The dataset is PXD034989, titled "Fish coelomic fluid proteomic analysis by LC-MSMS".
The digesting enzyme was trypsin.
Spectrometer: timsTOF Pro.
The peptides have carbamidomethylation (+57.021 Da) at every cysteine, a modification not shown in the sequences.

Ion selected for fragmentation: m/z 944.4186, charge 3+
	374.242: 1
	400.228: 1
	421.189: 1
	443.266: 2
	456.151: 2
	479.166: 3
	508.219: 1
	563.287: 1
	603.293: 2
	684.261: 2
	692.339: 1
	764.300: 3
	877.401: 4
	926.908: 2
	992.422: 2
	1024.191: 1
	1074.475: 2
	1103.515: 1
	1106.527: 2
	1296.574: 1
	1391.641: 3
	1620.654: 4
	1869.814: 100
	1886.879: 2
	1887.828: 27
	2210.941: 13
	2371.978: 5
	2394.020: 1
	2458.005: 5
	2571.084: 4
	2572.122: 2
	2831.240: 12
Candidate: FLLSCPDCLVM[+15.9949]DFNSTM[+15.9949]DEVHIR (possible, 60%)
Peak identities:
- 374.24: b(3)
- 443.27: b(4)-H2O
- 603.29: b(5)-H2O
- 1103.52: y(9)
- 2210.94: y(18)
- 2394.02: y(20)-CH4SO
- 2458.01: y(20)
- 2571.08: y(21)
- 2831.24: prec